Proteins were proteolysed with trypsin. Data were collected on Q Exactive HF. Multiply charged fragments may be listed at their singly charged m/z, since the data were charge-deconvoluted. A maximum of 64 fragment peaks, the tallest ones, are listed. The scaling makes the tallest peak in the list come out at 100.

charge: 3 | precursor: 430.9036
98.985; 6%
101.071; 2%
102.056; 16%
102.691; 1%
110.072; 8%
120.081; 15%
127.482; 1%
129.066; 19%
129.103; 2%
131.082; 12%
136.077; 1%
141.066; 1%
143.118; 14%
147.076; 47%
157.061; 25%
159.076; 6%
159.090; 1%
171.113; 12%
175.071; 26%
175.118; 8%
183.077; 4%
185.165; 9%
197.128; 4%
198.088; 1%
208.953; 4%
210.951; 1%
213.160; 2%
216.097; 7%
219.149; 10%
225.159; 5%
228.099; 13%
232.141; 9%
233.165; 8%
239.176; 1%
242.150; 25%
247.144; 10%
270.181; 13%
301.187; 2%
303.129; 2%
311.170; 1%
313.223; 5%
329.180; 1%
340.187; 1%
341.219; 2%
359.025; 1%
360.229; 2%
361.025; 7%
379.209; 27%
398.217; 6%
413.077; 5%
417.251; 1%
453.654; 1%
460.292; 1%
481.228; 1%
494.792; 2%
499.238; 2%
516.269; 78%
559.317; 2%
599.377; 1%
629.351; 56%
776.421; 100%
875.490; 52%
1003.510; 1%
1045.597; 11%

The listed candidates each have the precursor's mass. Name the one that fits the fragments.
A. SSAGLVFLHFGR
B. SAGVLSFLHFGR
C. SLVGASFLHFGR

A, SSAGLVFLHFGR. b and y ions that find a matching peak: 11 for A, 8 for B and 6 for C.

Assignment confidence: 99%
Assigned peaks: 175.118 = y1 +R, 232.141 = y2 +G, 379.209 = y3 +F, 516.269 = y4 +H, 629.351 = y5 +L, 776.421 = y6 +F, 875.490 = y7 +V, 494.792 = y8 2+ +L, 1045.597 = y9 +G, 175.071 = b2 +SS, 303.129 = b4 +AG, 499.238 = y4-NH3, 157.061 = b2-H2O, 228.099 = b3-H2O, 147.076 = a2, 101.071 = AG-CO internal, 129.066 = AG internal, 131.082 = SA-CO internal, 141.066 = SA-H2O internal, 143.118 = GL-CO internal, 159.076 = SA internal, 171.113 = GL internal, 185.165 = LV-CO internal, 198.088 = SAG-H2O internal, 213.160 = LV internal, 216.097 = SAG internal, 219.149 = VF-CO internal, 242.150 = AGL internal, 247.144 = VF internal, 270.181 = GLV internal, 329.180 = SAGL internal, 341.219 = AGLV internal, 360.229 = LVF internal, 398.217 = FLH internal, 417.251 = GLVF internal, 110.072 = Imm-H, 120.081 = Imm-F